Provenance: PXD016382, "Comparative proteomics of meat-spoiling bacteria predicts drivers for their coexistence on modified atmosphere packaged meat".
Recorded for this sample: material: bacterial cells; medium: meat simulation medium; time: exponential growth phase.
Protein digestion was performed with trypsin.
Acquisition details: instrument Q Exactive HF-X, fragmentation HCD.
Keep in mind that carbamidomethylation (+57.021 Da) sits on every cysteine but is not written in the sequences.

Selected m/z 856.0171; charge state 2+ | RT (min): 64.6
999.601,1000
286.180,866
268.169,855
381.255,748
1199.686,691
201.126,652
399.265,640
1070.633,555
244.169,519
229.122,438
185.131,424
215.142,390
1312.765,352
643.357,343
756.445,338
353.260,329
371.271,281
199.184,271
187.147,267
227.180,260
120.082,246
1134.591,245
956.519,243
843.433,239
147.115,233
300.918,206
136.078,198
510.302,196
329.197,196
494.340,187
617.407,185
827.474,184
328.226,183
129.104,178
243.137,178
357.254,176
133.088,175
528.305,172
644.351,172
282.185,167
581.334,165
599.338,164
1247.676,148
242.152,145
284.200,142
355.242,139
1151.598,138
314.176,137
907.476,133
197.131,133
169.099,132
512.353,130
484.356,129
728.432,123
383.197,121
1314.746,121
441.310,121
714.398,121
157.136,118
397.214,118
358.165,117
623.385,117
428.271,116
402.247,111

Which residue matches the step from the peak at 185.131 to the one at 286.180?
Taking the difference yields 101.049, in agreement with threonine (T), residue mass 101.048.

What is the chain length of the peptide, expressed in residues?
Number of residues: 16.

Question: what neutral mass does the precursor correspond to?
(m/z − 1.00728) × 2 = 1710.020 Da.

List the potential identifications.
#1 LATLIEAPDAVFLLPK	very high

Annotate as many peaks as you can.
999.601: y9, 286.180: b3, 268.169: b3-H2O, 381.255: b4-H2O, 1199.686: y11, 399.265: b4, 1070.633: y10, 244.169: y2, 185.131: b2, 215.142: internal TL, 1312.765: y12, 643.357: internal PDAVFL, 371.271: a4, 199.184: internal LI-CO, 187.147: internal TL-CO, 227.180: internal LI, 120.082: imm. F, 147.115: y1, 494.340: b5-H2O, 617.407: y5, 328.226: internal TLI, 129.104: y1-H2O, 243.137: internal IE, 357.254: y3, 314.176: internal IEA, 197.131: internal TL-H2O, 169.099: internal AP, 512.353: b5, 484.356: a5, 383.197: internal PDAV, 157.136: a2, 623.385: b6-H2O

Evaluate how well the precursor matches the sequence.
Error in ppm: +13.4 (calculated m/z 856.0057).

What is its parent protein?
ABC transporter permease (RAK27_15625, A0AAW9K2I8, Carnobacterium maltaromaticum), residues 76 to 91.